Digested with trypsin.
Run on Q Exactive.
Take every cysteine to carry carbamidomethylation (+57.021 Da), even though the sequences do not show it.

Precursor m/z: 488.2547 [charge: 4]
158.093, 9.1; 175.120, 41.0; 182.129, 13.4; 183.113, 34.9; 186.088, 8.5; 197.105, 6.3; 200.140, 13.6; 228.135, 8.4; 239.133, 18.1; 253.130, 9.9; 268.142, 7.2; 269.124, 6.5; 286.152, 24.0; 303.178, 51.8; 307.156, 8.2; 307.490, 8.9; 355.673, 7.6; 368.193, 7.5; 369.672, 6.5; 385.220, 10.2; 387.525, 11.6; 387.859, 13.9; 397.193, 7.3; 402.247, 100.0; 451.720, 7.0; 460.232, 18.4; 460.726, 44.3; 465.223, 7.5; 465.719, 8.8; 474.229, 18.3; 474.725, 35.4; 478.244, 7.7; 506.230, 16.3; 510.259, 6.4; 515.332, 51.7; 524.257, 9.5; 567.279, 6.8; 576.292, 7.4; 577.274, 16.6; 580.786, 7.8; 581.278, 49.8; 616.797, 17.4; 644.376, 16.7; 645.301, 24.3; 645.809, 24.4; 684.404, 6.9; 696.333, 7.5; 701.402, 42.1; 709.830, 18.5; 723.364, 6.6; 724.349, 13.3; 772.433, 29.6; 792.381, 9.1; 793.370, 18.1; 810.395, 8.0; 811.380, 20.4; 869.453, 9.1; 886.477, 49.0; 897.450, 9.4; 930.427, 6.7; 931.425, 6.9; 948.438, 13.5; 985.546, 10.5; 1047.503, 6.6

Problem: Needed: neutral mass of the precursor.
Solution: 1948.990 Da. Working: subtract the proton mass 1.00728 from the m/z, then multiply by 4.

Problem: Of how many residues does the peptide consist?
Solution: 18 amino acid residues.

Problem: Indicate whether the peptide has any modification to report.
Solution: Modifications to report: none.

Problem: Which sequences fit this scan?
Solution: QVGTHAFSHVNAGEIVQR, 99%

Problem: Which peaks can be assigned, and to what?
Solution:
y1 175.120
y2 303.178
y3 402.247
y4 515.332
y5 644.376
y6 701.402
y7 772.433
y8 886.477
y9 985.546
b2 228.135
y1-17 158.093
y2-17 286.152
y3-17 385.220
y8-17 869.453
b4-18 368.193
b5-18^2 253.130
b6-18 576.292
b6-17 577.274
b7-18 723.364
b7-17 724.349
b8-18 810.395
b8-17 811.380
b9-17 948.438
b9-18^2 474.229
b9-17^2 474.725
b10-17 1047.503
b10-17^2 524.257
b11-18^2 580.786
b11-17^2 581.278
b12-17^2 616.797
b13-17^2 645.301
b14-17^2 709.830
a2 200.140
int. NA 186.088